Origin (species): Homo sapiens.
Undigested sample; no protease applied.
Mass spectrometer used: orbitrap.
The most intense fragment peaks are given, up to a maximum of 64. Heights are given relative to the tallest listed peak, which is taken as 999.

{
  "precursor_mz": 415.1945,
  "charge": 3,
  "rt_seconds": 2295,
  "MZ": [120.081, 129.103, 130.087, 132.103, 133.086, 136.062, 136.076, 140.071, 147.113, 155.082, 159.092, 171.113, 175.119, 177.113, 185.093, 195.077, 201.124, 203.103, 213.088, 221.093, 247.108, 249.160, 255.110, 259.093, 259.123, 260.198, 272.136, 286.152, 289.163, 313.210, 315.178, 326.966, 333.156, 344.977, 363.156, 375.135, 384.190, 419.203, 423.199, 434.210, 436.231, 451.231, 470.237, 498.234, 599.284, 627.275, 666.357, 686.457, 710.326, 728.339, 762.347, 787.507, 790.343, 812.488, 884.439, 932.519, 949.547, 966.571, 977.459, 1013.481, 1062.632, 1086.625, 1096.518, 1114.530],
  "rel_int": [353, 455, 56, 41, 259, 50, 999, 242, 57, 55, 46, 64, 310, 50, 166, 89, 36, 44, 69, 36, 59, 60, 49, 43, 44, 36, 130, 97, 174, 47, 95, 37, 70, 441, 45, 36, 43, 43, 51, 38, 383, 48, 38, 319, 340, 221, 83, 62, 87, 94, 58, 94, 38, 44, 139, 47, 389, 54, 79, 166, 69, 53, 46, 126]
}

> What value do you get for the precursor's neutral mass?
Neutral mass = 3 × (m/z − 1.00728) = 1242.562 Da.

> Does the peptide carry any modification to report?
None to report.

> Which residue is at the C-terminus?
The residue is arginine (R).

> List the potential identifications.
ETEREYFNR (high, 99%)

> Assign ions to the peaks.
y1 = 175.119; y2 = 289.163; y3 = 436.231; y5 = 728.339; y6 = 884.439; y7 = 1013.481; y8 = 1114.530; y2-NH3 = 272.136; y3-NH3 = 419.203; y5-H2O = 710.326; y6-NH3^2 = 434.210; y8-H2O = 1096.518; b2-H2O = 213.088; b4-H2O = 498.234; b5-H2O = 627.275; b6-H2O = 790.343; a2 = 203.103; int. ER = 286.152; imm(F) = 120.081; imm(Y) = 136.076

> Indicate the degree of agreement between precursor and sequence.
Calc. m/z 415.1949, error -1.0 ppm.

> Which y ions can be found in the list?
y1, y2, y3, y5, y6, y7 and y8.

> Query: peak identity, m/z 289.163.
Peak at m/z 289.163, assigned y2: the last 2 residues (NR), charge 1+.